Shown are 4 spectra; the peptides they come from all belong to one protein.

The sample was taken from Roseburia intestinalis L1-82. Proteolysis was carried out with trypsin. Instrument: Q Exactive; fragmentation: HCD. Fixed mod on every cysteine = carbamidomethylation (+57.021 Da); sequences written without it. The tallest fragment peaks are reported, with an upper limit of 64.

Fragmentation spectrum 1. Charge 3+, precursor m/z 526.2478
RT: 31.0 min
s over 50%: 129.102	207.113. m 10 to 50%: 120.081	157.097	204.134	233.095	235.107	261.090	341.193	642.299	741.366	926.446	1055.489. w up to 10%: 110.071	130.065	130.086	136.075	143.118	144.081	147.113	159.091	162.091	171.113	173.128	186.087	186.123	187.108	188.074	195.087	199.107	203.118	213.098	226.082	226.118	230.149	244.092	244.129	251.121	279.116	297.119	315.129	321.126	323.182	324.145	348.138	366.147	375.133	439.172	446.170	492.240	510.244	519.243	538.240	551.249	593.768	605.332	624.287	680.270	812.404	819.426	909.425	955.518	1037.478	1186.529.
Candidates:
- GVSFMENAVDWHGK (99%)
Fragment ions:
y1 +K	147.113
y2 +G	204.134
y3 +H	341.193
y5 +DW	642.299
y6 +V	741.366
y7 +A	812.404
y8 +N	926.446
y9 +E	1055.489
y10 +M	1186.529
y10++	593.768
b2 +GV	157.097
b3 +S	244.129
y1-NH3	130.086
y2-H2O	186.123
y2-NH3	187.108
y3-H2O	323.182
y4-NH3	510.244
y5-H2O	624.287
y8-NH3	909.425
y9-H2O	1037.478
y9-H2O++	519.243
b3-H2O	226.118
a2	129.102
internal AV-CO	143.118
internal AV	171.113
internal NA	186.087
internal HG	195.087
internal SF-CO	207.113
internal EN-H2O	226.082
internal ME-CO	233.095
internal SF	235.107
internal EN	244.092
internal FM-CO	251.121
internal ME	261.090
internal FM	279.116
internal ENA-H2O	297.119
internal ENA	315.129
internal WH	324.145
internal SFM-H2O	348.138
internal SFM	366.147
internal MEN	375.133
internal DWH	439.172
internal MENA	446.170
internal VDWH	538.240
Imm-H	110.071
Imm-F	120.081
Imm-W	159.091

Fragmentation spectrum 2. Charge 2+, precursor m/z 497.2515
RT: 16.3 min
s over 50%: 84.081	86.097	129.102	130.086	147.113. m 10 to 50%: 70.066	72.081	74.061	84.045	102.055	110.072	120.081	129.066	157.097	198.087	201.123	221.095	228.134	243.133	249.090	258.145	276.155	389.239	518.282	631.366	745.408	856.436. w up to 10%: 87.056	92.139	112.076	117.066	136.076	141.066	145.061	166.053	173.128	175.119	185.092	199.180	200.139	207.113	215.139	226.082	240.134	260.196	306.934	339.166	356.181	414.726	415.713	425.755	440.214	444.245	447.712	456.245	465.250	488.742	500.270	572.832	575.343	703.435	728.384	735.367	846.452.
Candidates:
- M[Oxidation]TNLELEK (99%)
Fragment ions:
y1 +K	147.113
y2 +E	276.155
y3 +L	389.239
y4 +E	518.282
y5 +L	631.366
y6 +N	745.408
y7 +T	846.452
b2 +M[Oxidation]T	249.090
y1-H2O	129.102
y1-NH3	130.086
y2-H2O	258.145
y4-H2O	500.270
y6-NH3	728.384
y7-H2O++	414.726
b2-CH4SO	185.092
a2	221.095
prec-CH4SO++	465.250
internal NL-CO	200.139
internal LE-CO	215.139
internal NL	228.134
internal LE	243.133
Imm-T	74.061
Imm-E-H2O	84.045
Imm-K-NH3	84.081
Imm-L/I	86.097
Imm-N	87.056
Imm-E	102.055

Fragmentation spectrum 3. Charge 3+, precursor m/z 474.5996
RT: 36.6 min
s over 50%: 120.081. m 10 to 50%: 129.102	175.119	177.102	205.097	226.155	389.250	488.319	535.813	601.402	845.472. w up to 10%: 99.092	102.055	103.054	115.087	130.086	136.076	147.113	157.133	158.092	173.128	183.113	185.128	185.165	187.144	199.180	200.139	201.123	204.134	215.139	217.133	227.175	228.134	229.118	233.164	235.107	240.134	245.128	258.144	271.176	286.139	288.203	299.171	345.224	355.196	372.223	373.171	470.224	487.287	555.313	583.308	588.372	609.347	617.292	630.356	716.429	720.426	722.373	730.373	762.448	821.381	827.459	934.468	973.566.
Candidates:
- GFFPKEDLVTLR (99%)
Fragment ions:
y1 +R	175.119
y2 +L	288.203
y3 +T	389.250
y4 +V	488.319
y5 +L	601.402
y6 +D	716.429
y7 +E	845.472
y8 +K	973.566
y8++	487.287
y9++ +P	535.813
y10++ +F	609.347
b2 +GF	205.097
b7	821.381
b8 +L	934.468
y1-NH3	158.092
y2-NH3	271.176
y3-NH3	372.223
y7-H2O	827.459
a2	177.102
internal VT-CO	173.128
internal VT-H2O	183.113
internal TL-CO	187.144
internal VT	201.123
internal TL	215.139
internal FP-CO	217.133
internal PK	226.155
internal DL	229.118
internal KE-H2O	240.134
internal FP	245.128
internal KE	258.144
internal PKE	355.196
internal KED	373.171
internal PKED	470.224
internal PKEDL	583.308
Imm-E	102.055
Imm-F	120.081

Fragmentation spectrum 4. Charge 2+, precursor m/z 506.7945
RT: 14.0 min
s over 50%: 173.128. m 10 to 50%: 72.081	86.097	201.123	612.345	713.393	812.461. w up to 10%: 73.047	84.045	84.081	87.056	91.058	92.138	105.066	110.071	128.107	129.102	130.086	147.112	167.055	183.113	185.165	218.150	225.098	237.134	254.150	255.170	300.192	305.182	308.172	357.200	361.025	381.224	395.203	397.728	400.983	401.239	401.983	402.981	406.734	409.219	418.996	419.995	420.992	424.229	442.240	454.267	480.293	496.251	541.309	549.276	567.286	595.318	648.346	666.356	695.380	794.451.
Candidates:
- SIVTAVHSAK (99%)
Fragment ions:
y1 +K	147.112
y2 +A	218.150
y3 +S	305.182
y4 +H	442.240
y5 +V	541.309
y6 +A	612.345
y7 +T	713.393
y7++	357.200
y8 +V	812.461
y8++	406.734
b2 +SI	201.123
b3 +V	300.192
b4 +T	401.239
y1-H2O	129.102
y1-NH3	130.086
y4-H2O	424.229
y6-NH3	595.318
y7-H2O	695.380
y8-H2O	794.451
y8-H2O++	397.728
b2-H2O	183.113
b5-H2O	454.267
a2	173.128
internal HS	225.098
internal VH	237.134
internal AVH	308.172
internal AVHS	395.203
internal TAVH	409.219
Imm-V	72.081
Imm-K-NH3	84.081
Imm-L/I	86.097
Imm-H	110.071

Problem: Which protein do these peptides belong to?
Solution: Transketolase 1 (tktA, C7GFA3).

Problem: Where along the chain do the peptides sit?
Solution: MTNLELEK (1-8), SIVTAVHSAK (16-25), GFFPKEDLVTLR (81-92), GVSFMENAVDWHGK (241-254).

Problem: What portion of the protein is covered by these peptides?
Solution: Covered residues: 44/278 (16%).